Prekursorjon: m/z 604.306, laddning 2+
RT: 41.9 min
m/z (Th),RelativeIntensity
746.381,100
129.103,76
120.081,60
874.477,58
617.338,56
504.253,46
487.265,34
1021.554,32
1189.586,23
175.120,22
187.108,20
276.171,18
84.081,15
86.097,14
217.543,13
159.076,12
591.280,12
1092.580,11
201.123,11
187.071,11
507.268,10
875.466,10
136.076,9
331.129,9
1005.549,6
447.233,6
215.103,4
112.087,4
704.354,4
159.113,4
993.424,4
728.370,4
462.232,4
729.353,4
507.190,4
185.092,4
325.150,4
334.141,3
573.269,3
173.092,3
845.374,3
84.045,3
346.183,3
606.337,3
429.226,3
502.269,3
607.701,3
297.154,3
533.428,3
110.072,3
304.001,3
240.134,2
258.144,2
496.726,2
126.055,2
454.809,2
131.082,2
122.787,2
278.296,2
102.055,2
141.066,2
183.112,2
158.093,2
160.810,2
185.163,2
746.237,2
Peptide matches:
  DAFKELGTGNR - 0.99
PTMs: none | Chemical formula: C51H82N16O18 | Calculated monoisotopic mass: 1206.5993 Da | Cleavages seen: 9 of 10 | Protein's organism: Homo sapiens
Assignments: 84.045 (immonium E-H2O) | 84.081 (immonium K-NH3) | 86.097 (immonium L/I) | 102.055 (immonium E) | 112.087 (immonium R-NH3) | 120.081 (immonium F) | 158.093 (y1-NH3) | 159.076 (a2) | 175.120 (y1) | 187.071 (b2) | 240.134 (internal KE-H2O) | 258.144 (internal KE) | 276.171 (internal FK) | 334.141 (b3) | 346.183 (y3) | 429.226 (y4-H2O) | 447.233 (y4) | 462.232 (b4) | 502.269 (y9-H2O²⁺) | 504.253 (y5) | 573.269 (b5-H2O) | 591.280 (b5) | 617.338 (y6) | 728.370 (y7-H2O) | 729.353 (y7-NH3) | 746.381 (y7) | 874.477 (y8) | 1021.554 (y9) | 1092.580 (y10)

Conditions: Biological source: Homo sapiens. Sample details: extract: MHC class I immunoprecipitated peptides. A protease was not used on the sample before the peptides were measured. What were the spectra measured on? orbitrap.